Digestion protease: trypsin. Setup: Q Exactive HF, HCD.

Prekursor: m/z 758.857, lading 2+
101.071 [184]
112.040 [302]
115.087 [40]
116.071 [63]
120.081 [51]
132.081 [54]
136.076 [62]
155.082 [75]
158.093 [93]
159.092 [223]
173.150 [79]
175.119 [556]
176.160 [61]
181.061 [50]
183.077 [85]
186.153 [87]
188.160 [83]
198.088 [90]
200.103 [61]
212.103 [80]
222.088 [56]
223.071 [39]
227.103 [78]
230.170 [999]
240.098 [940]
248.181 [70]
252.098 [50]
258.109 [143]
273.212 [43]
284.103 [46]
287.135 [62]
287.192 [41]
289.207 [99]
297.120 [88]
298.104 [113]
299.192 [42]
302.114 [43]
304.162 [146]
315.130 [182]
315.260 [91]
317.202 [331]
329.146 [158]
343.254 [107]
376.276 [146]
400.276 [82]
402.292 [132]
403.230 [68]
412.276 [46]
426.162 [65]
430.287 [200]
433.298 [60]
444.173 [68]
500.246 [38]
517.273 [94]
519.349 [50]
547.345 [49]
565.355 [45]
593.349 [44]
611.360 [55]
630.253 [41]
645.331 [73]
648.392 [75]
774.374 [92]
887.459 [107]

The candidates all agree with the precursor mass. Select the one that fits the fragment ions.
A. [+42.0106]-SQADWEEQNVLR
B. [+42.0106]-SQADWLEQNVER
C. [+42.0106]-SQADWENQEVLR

B, peptide [+42.0106]-SQADWLEQNVER. b and y ions matched to peaks: 6 for A, 11 for B and 6 for C.

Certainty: almost certain
Peak annotations: 240.098 b2-18, 175.119 y1, 159.092 Imm-W, 101.071 Imm-Q, 315.130 int QAD, 329.146 b3, 304.162 y2, 258.109 b2, 887.459 y7, 517.273 y4, 158.093 y1-17, 774.374 y6, 645.331 y5, 403.230 y3, 444.173 b4, 426.162 b4-18, 287.135 y2-17, 630.253 b5, 500.246 y4-17